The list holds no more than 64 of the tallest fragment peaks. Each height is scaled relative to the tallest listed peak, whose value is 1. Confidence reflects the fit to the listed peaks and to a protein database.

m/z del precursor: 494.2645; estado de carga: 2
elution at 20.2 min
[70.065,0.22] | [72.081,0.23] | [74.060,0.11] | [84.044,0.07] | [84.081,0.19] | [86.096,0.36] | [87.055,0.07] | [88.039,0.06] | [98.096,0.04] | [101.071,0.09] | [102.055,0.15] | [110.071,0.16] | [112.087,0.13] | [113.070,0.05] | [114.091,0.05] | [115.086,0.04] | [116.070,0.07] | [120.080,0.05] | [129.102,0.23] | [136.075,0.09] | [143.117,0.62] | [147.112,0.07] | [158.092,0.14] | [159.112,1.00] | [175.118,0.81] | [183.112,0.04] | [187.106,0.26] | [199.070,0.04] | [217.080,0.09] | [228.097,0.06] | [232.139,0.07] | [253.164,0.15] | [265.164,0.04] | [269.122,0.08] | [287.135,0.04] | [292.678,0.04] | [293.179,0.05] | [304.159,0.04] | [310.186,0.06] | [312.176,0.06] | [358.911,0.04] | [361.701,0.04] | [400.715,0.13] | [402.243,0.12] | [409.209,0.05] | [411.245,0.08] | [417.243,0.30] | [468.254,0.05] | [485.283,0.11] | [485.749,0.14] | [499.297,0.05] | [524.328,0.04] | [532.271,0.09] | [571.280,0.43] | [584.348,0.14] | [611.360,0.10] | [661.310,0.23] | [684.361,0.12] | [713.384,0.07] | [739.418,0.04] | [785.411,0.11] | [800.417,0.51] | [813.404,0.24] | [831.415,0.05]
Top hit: (cam)-LREDLER 0.80
Peak annotations:
175.12,y1
143.12,a1
571.28,b4
86.10,imm(L/I)
417.24,y3
813.40,b6
661.31,y5
102.06,imm(E)
485.75,precursor-NH3^2+
158.09,y1-NH3
112.09,imm(R-NH3)
684.36,b5
785.41,a6
532.27,y4
84.04,imm(E-H2O)
88.04,imm(D)
310.19,b2-NH3
409.21,y6^2+
304.16,y2
287.14,y2-NH3

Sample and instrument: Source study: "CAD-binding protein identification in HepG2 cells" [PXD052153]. Sample origin: Homo sapiens. Conditions of this sample: strain: HepG2; material: cell lysate; genotype: stable expression of FLAG-tagged CAD; treatment: pull-down with bait FLAG-CAD; extract: anti-FLAG M2 affinity purification, on-bead tryptic digest. Protease: trypsin. Spectra were recorded on Q Exactive using HCD fragmentation.